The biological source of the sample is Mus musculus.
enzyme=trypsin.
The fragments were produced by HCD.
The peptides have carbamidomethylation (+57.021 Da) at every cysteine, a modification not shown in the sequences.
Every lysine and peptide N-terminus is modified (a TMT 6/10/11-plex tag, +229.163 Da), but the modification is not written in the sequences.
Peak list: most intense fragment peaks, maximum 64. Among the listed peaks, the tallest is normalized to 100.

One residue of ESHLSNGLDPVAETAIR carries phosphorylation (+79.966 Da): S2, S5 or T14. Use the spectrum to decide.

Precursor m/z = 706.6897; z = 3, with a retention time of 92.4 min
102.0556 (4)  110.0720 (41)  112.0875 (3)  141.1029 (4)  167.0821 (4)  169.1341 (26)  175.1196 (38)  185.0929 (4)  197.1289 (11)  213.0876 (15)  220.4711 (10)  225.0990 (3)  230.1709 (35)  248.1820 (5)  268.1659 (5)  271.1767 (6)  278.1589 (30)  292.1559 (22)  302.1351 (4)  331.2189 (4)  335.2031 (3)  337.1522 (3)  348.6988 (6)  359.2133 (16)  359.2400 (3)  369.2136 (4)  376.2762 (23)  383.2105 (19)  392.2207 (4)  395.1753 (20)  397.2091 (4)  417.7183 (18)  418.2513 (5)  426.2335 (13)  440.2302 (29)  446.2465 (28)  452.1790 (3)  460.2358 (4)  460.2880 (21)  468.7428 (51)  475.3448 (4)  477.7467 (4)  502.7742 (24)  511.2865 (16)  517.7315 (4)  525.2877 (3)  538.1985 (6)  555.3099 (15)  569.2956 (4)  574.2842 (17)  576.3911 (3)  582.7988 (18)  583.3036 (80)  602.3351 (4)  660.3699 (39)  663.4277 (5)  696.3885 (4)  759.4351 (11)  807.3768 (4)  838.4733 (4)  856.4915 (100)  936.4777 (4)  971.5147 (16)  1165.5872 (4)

Modified at S5: ESHLS[Phospho]NGLDPVAETAIR. Fits S5, not S2: b3++ at 292.1559, b2 at 446.2465 and b3 at 583.3036. The evidence from y4 at 460.2880, y6 at 660.3699 and y8 at 856.4915 fits S5 and not T14.

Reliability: high
Annotated peaks: imm. E (102.0556), imm. H (110.0720), imm. R-NH3 (112.0875), int. PV-CO (169.1341), y1 (175.1196), int. DP-CO (185.0929), int. PV (197.1289), int. DP (213.0876), int. SH (225.0990), tag ion (230.1709), int. PVA (268.1659), y2-NH3 (271.1767), b3++ (292.1559), int. AET (302.1351), a1 (331.2189), b4++ (348.6988), b1 (359.2133), y3 (359.2400), b5-H3PO4++ (383.2105), int. PVAE (397.2091), a2 (418.2513), b6-H3PO4++ (440.2302), b2 (446.2465), y4 (460.2880), b7-H3PO4++ (468.7428), y9-NH3++ (477.7467), b7++ (517.7315), b8-H3PO4++ (525.2877), a3 (555.3099), int. PVAETA (569.2956), b9-H3PO4++ (582.7988), b3 (583.3036), y6 (660.3699), b4 (696.3885), y7 (759.4351), y8-H2O (838.4733), y8 (856.4915), b7-H3PO4 (936.4777), y9 (971.5147)